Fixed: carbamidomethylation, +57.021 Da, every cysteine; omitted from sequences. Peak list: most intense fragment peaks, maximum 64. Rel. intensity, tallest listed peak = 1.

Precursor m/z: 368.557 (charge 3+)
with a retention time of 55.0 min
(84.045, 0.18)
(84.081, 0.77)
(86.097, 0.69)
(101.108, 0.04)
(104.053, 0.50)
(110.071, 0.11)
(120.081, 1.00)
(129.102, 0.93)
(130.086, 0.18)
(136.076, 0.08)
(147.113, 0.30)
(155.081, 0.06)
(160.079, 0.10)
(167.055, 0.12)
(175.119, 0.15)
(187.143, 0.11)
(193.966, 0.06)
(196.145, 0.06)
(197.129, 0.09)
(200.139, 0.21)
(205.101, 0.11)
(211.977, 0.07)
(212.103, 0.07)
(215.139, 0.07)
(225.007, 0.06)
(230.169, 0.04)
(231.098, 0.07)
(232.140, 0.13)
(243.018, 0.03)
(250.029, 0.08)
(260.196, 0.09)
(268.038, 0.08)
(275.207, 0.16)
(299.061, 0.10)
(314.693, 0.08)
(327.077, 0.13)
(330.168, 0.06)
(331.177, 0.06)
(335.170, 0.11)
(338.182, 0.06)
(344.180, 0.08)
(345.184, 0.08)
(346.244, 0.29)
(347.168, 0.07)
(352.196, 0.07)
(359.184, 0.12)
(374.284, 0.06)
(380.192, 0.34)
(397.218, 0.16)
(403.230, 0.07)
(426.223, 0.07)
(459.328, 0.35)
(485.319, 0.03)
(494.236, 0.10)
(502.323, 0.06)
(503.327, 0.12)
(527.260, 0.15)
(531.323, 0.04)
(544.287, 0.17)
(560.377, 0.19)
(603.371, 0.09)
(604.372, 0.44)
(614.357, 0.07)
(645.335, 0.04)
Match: KGPNFTIAKK
Conf.: 99%
Molecular formula: C51H86N14O13 | Monoisotopic mass: 1102.6499 Da | Matched intensity: 54% | Measured neutral mass: 1102.649 Da | Order taken from the database: K1-N4
Explained peaks: 120.081 = immonium F | 129.102 = y1-18 | 84.081 = immonium K-17 | 86.097 = immonium L/I | 459.328 = y4 | 380.192 = b4-17 | 147.113 = y1 | 346.244 = y3 | 560.377 = y5 | 130.086 = y1-17 | 544.287 = b5 | 275.207 = y2 | 397.218 = b4 | 527.260 = b5-17 | 645.335 = b6 | 101.108 = a1 | 230.169 = y4^2+

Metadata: Organism of origin: Drosophila melanogaster. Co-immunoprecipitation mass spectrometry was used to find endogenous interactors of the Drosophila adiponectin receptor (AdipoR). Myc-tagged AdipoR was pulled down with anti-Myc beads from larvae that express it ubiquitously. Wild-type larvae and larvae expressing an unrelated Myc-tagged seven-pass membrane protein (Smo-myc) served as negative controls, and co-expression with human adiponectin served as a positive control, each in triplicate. Anti-Myc µMACS immunoprecipitation from whole larval lysate, SDS elution, trypsin digestion, nanoLC-MS/MS on EASY-nLC 1000 with Q Exactive Plus; Mascot/Proline identification, spectral-count quantification with an edgeR negative-binomial test. Protease for the digest: trypsin.